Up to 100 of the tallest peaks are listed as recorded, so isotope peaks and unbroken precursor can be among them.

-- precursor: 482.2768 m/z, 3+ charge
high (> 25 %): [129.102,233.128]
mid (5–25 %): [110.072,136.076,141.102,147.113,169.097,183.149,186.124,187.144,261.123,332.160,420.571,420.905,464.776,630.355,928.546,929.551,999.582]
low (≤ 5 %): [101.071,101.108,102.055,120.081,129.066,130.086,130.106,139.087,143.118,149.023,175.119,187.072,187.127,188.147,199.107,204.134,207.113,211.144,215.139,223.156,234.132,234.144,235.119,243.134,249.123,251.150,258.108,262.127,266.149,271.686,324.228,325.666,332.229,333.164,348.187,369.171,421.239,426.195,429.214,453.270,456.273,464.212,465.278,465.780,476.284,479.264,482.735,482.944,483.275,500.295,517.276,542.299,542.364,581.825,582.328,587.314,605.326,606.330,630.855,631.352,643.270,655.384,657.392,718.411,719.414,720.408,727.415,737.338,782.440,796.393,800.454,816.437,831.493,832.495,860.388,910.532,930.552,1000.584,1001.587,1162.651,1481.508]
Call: GKPYAPLLEKNSK
Reliability: secure
Mods: none; Precursor error: +0.0 ppm; Matched intensity: 63%; Protein match: Large ribosomal subunit protein uL2 (rplB, B6EPS8); Position in protein: 27-39; Taxon: Aliivibrio salmonicida; Observed mass: 1443.809 Da
Peak assignments:
mz,ion
101.11,immonium K
102.06,immonium E
129.10,y1-H2O
130.09,y1-NH3
130.11,y1-H2O iso1
136.08,immonium Y
147.11,y1
169.10,b2-NH3
186.12,b2
187.13,b2 iso1
234.14,y2
266.15,b3-NH3
324.23,int PLL
332.16,int PYA
333.16,int PYA iso1
348.19,y3
420.57,y11+++
420.91,y11+++ iso1
421.24,y11+++ iso2
429.21,b4-NH3
453.27,int PLLE
464.78,y8++
465.28,y8++ iso1
465.78,y8++ iso2
476.28,y4
500.30,y9++
517.28,b5
542.30,int PYAPL
581.83,y10++
582.33,y10++ iso1
587.31,y5-H2O
605.33,y5
606.33,y5 iso1
630.36,y11++
630.86,y11++ iso1
631.35,y11++ iso2
655.38,int PYAPLL
718.41,y6
719.41,y6 iso1
727.42,b7
831.49,y7
832.50,y7 iso1
910.53,y8-H2O
928.55,y8
929.55,y8 iso1
930.55,y8 iso2
999.58,y9
1000.58,y9 iso1
1001.59,y9 iso2
1162.65,y10

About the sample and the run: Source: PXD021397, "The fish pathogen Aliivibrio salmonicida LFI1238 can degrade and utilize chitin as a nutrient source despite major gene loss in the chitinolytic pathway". The sample is from Aliivibrio salmonicida LFI1238. Sample conditions: strain: LFI1238; medium: minimal medium with 1% beta-chitin as sole carbon source; time: mid-exponential phase. The digest was prepared with trypsin. Spectra were acquired by HCD fragmentation; the instrument was Q Exactive.